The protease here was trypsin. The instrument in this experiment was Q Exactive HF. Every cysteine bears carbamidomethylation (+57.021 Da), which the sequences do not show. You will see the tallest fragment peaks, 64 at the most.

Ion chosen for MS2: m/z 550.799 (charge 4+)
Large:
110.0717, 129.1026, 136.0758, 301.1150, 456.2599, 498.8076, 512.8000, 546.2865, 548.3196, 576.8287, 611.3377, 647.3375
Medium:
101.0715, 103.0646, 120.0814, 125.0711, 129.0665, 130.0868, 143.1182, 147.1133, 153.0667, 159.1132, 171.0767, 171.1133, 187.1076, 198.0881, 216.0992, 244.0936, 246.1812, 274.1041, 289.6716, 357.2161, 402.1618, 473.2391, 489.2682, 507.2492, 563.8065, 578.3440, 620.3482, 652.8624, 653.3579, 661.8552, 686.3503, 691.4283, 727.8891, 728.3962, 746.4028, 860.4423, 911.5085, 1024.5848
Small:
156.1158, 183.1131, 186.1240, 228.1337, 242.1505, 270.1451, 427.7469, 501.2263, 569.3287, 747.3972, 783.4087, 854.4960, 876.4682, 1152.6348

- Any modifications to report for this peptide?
  No reportable modification.

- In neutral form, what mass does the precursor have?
  2199.167 Da, from (m/z − 1.00728) × 4.

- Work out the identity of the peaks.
  y1 +K at 147.11; y2 +V at 246.18; y4 +DQ at 489.27; y5 +G at 546.29; y6 +T at 647.34; y7 +V at 746.40; y8 +N at 860.44; b6 at 578.34; b6^2+ at 289.67; b7 +L at 691.43; b8 +Y at 854.50; b8^2+ at 427.75; b9 +G at 911.51; b9^2+ at 456.26; b10 +I at 1024.58; b10^2+ at 512.80; b11^2+ +A at 548.32; b12 +G at 1152.63; b12^2+ at 576.83; b13^2+ +S at 620.35; b15^2+ +TN at 727.89; y1-H2O at 129.10; y1-NH3 at 130.09; y3-NH3 at 357.22; y7-H2O at 728.40; b2-NH3 at 183.11; b13-H2O^2+ at 611.34; b14-H2O^2+ at 661.86; int. AG at 129.07; int. GI-CO at 143.12; int. GI at 171.11; int. TN-H2O at 198.09; int. TN at 216.10; int. QV at 228.13; int. AGI at 242.15; int. DQ at 244.09; int. TGD at 274.10; int. GDQ at 301.12; int. TGDQ at 402.16; Q immonium at 101.07; H immonium at 110.07; Y immonium at 136.08

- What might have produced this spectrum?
  KAGIAHLYGIAGSTNVTGDQVK (high)

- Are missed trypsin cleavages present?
  Yes: after K1 (1 in all).